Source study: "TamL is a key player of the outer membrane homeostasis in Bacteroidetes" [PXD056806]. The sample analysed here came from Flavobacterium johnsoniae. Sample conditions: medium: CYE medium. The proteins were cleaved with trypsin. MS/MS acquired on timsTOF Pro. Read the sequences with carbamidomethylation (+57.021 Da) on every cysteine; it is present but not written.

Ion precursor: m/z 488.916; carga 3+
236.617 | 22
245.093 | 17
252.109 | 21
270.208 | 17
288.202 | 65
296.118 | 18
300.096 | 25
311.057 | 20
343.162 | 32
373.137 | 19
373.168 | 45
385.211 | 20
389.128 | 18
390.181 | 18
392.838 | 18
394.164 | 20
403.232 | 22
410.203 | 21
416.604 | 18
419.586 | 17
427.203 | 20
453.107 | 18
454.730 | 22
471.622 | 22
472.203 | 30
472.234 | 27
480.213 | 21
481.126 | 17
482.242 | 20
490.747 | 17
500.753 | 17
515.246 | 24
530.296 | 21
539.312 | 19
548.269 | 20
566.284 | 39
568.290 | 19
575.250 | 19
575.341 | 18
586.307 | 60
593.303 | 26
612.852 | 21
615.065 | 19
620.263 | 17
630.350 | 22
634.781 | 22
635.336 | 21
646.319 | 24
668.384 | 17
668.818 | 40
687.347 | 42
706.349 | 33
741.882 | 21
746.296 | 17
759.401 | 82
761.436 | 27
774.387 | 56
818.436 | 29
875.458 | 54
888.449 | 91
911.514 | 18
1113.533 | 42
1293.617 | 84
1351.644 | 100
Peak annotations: 1351.644: y11, 888.449: y7, 759.401: y6, 288.202: y2, 1113.533: y9-H2O, 566.284: y9^2, 706.349: b6, 472.203: int. LNED, 515.246: y4-NH3, 646.319: y5, 403.232: y3
First choice: LGYDKQ(deam)LNEDLR
Estimated confidence: 98%
Next best: -
Mods: deamidation on Q6; Molecular formula: C63H101N17O23; Explained intensity: 30%; Species: Flavobacterium johnsoniae; Neutral mass: 1463.726 Da